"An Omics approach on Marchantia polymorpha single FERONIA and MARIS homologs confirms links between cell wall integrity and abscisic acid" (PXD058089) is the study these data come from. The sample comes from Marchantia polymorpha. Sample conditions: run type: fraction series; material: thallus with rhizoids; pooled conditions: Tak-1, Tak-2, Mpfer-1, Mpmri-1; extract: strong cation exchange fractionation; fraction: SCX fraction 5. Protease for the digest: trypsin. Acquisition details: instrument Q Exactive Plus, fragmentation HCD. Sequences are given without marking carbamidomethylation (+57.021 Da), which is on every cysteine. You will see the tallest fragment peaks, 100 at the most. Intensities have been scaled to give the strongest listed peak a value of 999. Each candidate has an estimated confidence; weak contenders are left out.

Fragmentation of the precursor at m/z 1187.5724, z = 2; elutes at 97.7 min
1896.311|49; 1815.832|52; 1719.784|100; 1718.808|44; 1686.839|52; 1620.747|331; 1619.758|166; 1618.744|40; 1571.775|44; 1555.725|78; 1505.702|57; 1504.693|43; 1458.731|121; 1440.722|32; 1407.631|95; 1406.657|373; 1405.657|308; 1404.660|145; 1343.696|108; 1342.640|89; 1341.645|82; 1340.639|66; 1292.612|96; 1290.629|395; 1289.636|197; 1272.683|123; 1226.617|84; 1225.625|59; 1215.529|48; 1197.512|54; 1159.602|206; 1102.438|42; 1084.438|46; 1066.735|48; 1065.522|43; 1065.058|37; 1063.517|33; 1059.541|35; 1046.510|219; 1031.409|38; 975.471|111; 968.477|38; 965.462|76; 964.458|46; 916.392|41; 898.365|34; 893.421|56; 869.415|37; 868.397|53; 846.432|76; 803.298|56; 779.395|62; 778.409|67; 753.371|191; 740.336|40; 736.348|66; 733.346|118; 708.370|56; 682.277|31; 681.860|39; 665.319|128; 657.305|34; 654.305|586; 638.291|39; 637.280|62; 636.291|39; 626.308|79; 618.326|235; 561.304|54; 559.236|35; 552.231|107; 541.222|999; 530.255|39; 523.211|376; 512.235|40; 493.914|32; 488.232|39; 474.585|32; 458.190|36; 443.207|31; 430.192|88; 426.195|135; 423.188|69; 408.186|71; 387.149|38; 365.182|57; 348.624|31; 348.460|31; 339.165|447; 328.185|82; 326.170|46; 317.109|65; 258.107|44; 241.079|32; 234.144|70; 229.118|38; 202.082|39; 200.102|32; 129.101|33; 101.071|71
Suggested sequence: TAQEEEDLDALLAELDGPVMSK
P(correct): 99%
Lower-ranked matches: -
Calculated monoisotopic mass: 2373.1257 Da
Error: +1.9 ppm
Intensity explained: 32%
Backbone bonds with an ion: 16 of 21
Annotated peaks: 101.071: Q immonium; 129.101: y1-H2O; 234.144: y2; 365.182: y3; 387.149: internal QEE; 430.192: b4; 541.222: b5-H2O; 559.236: b5; 561.304: y5; 618.326: y6; 733.346: y7; 803.298: b7; 846.432: y8; 898.365: b8-H2O; 916.392: b8; 964.458: y18-NH3^2+; 975.471: y9; 1031.409: b9; 1046.510: y10; 1084.438: b10-H2O; 1102.438: b10; 1159.602: y11; 1197.512: b11-H2O; 1215.529: b11; 1272.683: y12; 1343.696: y13; 1440.722: y14-H2O; 1458.731: y14; 1686.839: y16